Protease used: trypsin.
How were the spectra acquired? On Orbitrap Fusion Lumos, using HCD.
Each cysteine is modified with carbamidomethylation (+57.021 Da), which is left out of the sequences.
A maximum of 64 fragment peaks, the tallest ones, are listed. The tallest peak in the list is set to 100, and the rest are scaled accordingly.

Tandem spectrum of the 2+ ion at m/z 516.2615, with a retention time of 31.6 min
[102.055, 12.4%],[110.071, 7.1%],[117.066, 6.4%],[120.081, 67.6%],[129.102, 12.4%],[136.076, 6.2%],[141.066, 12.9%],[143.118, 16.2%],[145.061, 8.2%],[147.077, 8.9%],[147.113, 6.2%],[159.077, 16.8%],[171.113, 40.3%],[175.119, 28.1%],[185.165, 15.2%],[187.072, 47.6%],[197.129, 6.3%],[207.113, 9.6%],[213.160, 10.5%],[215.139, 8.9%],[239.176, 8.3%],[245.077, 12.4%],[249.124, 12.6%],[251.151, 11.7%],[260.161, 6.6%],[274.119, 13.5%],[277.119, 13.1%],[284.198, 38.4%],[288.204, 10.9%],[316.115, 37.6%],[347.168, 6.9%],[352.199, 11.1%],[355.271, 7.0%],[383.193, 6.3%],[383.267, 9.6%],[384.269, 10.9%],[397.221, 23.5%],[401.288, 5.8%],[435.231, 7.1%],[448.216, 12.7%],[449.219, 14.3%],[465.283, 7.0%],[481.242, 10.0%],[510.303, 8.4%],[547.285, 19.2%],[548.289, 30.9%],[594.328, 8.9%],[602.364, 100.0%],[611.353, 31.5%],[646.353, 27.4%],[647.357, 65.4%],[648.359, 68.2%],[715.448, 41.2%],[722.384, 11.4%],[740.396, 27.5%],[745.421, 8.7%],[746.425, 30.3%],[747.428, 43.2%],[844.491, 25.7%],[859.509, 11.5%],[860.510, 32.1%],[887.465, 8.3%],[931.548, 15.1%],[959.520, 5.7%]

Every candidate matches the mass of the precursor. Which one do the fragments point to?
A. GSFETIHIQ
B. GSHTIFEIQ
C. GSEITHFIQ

A fits best. Matched ions (b and y): 8 for A, 4 for B and 4 for C.

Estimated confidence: 0.99
Fragment matches:
102.055  imm. E
110.071  imm. H
117.066  a2
120.081  imm. F
145.061  b2
147.077  y1
260.161  y2
274.119  b3-H2O
397.221  y3
435.231  y7-H2O^2+
510.303  y4
594.328  y5-NH3
611.353  y5
722.384  y6-H2O
740.396  y6
887.465  y7